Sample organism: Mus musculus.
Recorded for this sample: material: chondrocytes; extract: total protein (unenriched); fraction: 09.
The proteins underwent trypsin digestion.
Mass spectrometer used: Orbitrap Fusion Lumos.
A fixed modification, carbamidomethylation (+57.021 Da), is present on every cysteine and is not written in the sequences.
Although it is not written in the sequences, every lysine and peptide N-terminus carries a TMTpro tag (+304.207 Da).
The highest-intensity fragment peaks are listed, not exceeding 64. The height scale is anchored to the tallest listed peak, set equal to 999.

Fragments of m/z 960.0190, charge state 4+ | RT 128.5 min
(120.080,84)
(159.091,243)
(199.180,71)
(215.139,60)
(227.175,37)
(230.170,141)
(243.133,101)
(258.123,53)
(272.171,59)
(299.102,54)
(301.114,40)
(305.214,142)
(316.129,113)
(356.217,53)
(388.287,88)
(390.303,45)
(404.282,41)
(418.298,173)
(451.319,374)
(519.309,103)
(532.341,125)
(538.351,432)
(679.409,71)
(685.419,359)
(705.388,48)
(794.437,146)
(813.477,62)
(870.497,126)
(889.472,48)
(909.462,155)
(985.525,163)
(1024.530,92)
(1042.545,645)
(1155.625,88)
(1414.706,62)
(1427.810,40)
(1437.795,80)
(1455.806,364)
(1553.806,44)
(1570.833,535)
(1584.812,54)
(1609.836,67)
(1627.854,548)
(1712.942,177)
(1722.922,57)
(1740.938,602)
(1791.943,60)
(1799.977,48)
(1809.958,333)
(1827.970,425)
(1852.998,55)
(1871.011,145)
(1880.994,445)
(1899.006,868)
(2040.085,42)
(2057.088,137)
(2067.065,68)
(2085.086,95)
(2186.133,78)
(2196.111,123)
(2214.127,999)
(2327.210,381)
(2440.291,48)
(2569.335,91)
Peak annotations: b14 = 2214.127, b12 = 1899.006, y7 = 1042.545, b10 = 1740.938, b9 = 1627.854, b8 = 1570.833, b12-H2O = 1880.994, y2 = 538.351, b11 = 1827.970, b15 = 2327.210, y1 = 451.319, b7 = 1455.806, y3 = 685.419, b11-H2O = 1809.958, imm. W = 159.091, a10 = 1712.942, b1 = 418.298, y6 = 985.525, b5 = 909.462, b4 = 794.437, a12 = 1871.011, cleaved tag = 305.214, a13 = 2057.088, y5 = 870.497, b2 = 532.341, b14-H2O = 2196.111, int(WE) = 316.129, int(EL) = 243.133, b13 = 2085.086, y7-H2O = 1024.530, b17 = 2569.335, y8 = 1155.625, imm. F = 120.080, b7-H2O = 1437.795, a14 = 2186.133, int(LI-CO) = 199.180, b3 = 679.409, b13-H2O = 2067.065, b9-H2O = 1609.836, y4 = 813.477, int(EL-CO) = 215.139, b10-H2O = 1722.922, int(AW) = 258.123, int(ELI) = 356.217, a11 = 1799.977, b16 = 2440.291, a1 = 390.303, b8-NH3 = 1553.806, int(N(deam)GQ) = 301.114, a7 = 1427.810, int(LI) = 227.175
Proposed peptides:
1) INFDDNKDGLSAWELIELIGN(deam)GQFSK: 0.99
Elemental formula: C155[13C]21H273N35[15N]6O53; Share of listed intensity explained: 93%; Cleavages seen: 24 of 25; From protein: Switch-associated protein 70 (Swap70, Q6A028); Protein positions: 164-189; Neutral mass: 3836.047 Da